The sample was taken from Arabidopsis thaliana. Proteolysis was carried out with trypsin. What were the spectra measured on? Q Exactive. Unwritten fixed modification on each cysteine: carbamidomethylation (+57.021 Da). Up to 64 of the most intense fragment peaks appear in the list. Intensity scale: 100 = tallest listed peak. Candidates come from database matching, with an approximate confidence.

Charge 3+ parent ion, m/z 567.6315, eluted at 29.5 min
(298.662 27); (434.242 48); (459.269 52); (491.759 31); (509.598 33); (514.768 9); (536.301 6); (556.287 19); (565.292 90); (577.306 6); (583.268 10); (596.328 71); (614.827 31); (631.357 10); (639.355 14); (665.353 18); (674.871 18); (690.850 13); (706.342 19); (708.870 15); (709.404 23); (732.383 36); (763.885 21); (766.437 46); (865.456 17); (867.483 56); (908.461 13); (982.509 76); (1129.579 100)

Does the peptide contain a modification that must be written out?
None.

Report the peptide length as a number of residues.
Its length is 17 residues.

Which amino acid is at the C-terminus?
R, that is, arginine.

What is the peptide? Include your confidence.
GVQSTVFDTGIHGLGGR
Confidence in the match: 99%

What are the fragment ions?
459.27 y5; 596.33 y6 +H; 766.44 y8 +GI; 867.48 y9 +T; 434.24 y9 2+; 982.51 y10 +D; 491.76 y10 2+; 1129.58 y11 +F; 565.29 y11 2+; 614.83 y12 2+ +V; 665.35 y13 2+ +T; 708.87 y14 2+ +S; 763.89 b16 2+; 556.29 y11-H2O 2+

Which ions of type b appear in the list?
b16.